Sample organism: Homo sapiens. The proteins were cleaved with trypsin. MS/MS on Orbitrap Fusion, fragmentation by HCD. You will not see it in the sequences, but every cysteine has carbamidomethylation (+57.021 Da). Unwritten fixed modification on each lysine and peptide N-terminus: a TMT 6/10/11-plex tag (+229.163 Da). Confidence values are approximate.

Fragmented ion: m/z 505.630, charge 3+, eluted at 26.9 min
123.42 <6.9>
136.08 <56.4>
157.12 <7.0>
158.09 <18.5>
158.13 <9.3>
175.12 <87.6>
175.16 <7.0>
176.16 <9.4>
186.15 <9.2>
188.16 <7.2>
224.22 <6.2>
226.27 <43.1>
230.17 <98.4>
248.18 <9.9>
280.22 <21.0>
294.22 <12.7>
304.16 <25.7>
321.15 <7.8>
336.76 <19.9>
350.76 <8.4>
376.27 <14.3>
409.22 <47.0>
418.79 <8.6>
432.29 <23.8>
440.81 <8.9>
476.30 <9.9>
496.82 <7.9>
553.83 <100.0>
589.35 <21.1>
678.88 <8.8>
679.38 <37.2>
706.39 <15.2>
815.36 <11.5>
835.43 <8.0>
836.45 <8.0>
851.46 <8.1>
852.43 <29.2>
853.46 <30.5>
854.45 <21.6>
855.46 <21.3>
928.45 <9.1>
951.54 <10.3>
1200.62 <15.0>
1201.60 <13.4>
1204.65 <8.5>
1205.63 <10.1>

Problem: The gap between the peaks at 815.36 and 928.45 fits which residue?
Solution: Here the gap is 113.09, a match for leucine or isoleucine (L/I) with its residue mass of 113.08.

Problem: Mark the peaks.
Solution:
175.12 y1 +R
409.22 y3 +AY
815.36 y6 +YQD
928.45 y7 +I
294.22 b1^2 +K
350.76 b2^2 +I
432.29 b3^2 +Y
553.83 b5^2 +QD
589.35 b6^2 +A
158.09 y1-17
321.15 y2-17
136.08 imm(Y)
230.17 whole tag

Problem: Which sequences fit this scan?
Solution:
1. KIYQDAYR 99%

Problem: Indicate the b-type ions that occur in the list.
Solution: b1, b2, b3, b5 and b6.

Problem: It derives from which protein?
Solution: Transcription factor A, mitochondrial (TFAM, Q00059), residues 97 to 104.